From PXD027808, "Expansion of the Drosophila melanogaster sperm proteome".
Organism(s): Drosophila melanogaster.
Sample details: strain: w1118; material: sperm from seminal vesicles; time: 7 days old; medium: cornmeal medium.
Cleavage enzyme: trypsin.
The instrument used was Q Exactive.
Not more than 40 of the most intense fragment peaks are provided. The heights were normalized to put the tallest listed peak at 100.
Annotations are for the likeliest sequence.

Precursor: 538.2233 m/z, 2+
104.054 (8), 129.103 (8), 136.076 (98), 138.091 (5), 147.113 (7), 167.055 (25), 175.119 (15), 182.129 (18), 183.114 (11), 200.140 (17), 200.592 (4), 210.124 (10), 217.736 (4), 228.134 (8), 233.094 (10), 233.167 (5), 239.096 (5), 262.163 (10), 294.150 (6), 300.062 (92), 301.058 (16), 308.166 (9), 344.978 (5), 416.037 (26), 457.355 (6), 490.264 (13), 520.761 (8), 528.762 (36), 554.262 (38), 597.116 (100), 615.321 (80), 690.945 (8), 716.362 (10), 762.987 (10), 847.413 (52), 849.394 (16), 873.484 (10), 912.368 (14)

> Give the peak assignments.
y1 (147.11); y2 (294.15); y4 (554.26); y7 (912.37); y1-H2O (129.10); y4-CH4SO (490.26); imm M (104.05); imm Y (136.08)

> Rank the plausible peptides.
- YDNEPYM(ox)K	confident

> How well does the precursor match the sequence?
m/z calculated: 538.2237. Resulting error: -0.7 ppm.

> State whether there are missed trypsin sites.
Missed cleavages: none.